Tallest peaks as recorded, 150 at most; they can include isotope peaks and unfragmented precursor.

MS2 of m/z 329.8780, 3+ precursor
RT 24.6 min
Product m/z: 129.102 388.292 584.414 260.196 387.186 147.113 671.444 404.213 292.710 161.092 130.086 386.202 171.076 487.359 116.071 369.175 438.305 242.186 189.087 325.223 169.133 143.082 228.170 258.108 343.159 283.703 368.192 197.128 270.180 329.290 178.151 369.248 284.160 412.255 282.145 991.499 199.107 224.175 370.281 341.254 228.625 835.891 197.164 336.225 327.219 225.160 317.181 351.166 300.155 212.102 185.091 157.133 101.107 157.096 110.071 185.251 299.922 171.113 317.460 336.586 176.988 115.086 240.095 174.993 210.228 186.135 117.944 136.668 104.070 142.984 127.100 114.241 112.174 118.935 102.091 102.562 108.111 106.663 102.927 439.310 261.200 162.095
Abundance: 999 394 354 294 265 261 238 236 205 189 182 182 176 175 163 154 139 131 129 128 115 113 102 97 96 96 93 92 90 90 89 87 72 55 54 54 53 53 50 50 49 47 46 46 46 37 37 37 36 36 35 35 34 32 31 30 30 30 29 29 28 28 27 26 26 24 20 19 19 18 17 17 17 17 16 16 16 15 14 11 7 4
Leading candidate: KSTSPVKLK [99%]
Modified residues: none; Formula: C44H82N12O13; Precursor error: -0.3 ppm; Matched intensity: 72%; Backbone bonds with an ion: 6 of 8; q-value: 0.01; Protein match: G1/S-specific cyclin-E2 (CCNE2, O96020); Position in protein: 336-344; Taxon: Homo sapiens; Precursor neutral mass: 986.612 Da
Interpreted peaks:
mz,ion
101.107,a1
129.102,y1-H2O
130.086,y1-NH3
147.113,y1
157.096,internal-SP-CO
161.092,internal-ST-CO
162.095,internal-ST-CO iso1
169.133,internal-PV-CO
171.076,internal-ST-H2O
185.091,internal-SP
186.135,y3-NH3²⁺
189.087,internal-ST
197.128,internal-PV
199.107,b2-NH3
228.170,internal-VK
242.186,y2-H2O
260.196,y2
261.200,y2 iso1
284.160,internal-SPV
292.710,y5²⁺
300.155,b3-NH3
317.181,b3
325.223,internal-PVK
327.219,y6-H2O²⁺
336.225,y6²⁺
341.254,internal-VKL
370.281,y3-H2O
386.202,b4-H2O
387.186,b4-NH3
388.292,y3
404.213,b4
412.255,b8-H2O²⁺
438.305,internal-PVKL
439.310,internal-PVKL iso1
487.359,y4
584.414,y5
671.444,y6

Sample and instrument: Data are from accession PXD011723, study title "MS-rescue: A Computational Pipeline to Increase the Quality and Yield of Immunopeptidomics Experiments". The sample is from Homo sapiens. Immunopeptidomics of the Jurkat T-cell leukemia line, in which HLA class I peptides were isolated after cell lysis with different detergents at concentrations above or below their critical micelle concentration. The data serve to test a computational pipeline that refines peptide-spectrum assignment using the HLA allele binding specificities of the cell line. The sample: strain: Jurkat; material: cells; health: T-cell acute lymphoblastic leukemia; treatment: lysis with Triton X-100; dose: 0.113% (w/v); detergent concentration: high relative to critical micelle concentration; extract: HLA class I immunoprecipitation (W6/32); fraction: pooled odd fractions. The samples were not digested with a protease. Which instrument? Orbitrap Fusion Lumos.